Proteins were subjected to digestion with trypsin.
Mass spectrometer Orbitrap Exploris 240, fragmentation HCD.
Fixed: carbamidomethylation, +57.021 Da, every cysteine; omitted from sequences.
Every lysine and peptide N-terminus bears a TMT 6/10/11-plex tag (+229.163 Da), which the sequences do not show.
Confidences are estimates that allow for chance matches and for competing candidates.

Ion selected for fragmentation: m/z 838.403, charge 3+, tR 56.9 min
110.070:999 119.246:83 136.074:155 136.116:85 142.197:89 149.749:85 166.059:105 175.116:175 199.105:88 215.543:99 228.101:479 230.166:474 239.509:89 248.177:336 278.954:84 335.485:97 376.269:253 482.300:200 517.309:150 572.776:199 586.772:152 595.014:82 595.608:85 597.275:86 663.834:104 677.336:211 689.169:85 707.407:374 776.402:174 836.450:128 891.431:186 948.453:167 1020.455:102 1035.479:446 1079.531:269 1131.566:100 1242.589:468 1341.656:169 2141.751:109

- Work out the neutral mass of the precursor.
  2512.187 Da. Working: subtract the proton mass 1.00728 from the m/z, then multiply by 3.

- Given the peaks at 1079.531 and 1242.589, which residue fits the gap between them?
  The match is tyrosine (Y): gap 163.058, residue mass 163.063.

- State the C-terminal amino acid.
  Arginine, R.

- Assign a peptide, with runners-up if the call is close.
  SSLCVN[Deamidated]GSHVYNEEPQPPLR
ID confidence: 99%

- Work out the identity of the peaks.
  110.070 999 H immonium
119.246 83 ?
136.074 155 Y immonium
136.116 85 ?
142.197 89 ?
149.749 85 ?
166.059 105 ?
175.116 175 y1
199.105 88 ?
215.543 99 ?
228.101 479 ?
230.166 474 tag ion
239.509 89 ?
248.177 336 ?
278.954 84 ?
335.485 97 ?
376.269 253 ?
482.300 200 y4
517.309 150 b3
572.776 199 ?
586.772 152 b9++
595.014 82 ?
595.608 85 ?
597.275 86 ?
663.834 104 ?
677.336 211 b4
689.169 85 ?
707.407 374 y6
776.402 174 b5
836.450 128 y7
891.431 186 b6
948.453 167 b7
1020.455 102 ?
1035.479 446 b8
1079.531 269 y9
1131.566 100 ?
1242.589 468 y10
1341.656 169 y11
2141.751 109 ?

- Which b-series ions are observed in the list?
  b3, b4, b5, b6, b7, b8 and b9.